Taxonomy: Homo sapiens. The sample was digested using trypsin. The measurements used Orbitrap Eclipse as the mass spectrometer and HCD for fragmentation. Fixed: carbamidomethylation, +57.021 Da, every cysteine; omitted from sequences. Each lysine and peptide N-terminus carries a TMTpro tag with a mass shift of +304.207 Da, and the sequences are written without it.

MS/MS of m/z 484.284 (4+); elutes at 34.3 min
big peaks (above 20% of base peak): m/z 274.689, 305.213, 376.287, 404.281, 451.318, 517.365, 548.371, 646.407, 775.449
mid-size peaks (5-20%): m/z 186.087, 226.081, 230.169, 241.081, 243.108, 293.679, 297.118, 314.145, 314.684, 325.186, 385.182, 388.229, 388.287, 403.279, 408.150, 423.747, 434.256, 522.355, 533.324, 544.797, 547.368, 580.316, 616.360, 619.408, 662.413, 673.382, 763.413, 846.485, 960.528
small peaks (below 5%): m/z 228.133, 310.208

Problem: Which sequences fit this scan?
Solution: VLEEANQAINPK [near certain, 99%]

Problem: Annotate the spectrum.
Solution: {"y1": 451.318, "y2": 548.371, "y2²⁺": 274.689, "y3": 662.413, "b1": 404.281, "b2": 517.365, "b3": 646.407, "b4": 775.449, "b5": 846.485, "b6": 960.528, "a1": 376.287, "AN internal": 186.087, "IN internal": 228.133, "NQ internal": 243.108, "ANQ internal": 314.145, "INP internal": 325.186, "ANQA internal": 385.182, "cleaved tag": 305.213}

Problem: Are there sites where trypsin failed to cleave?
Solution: None present.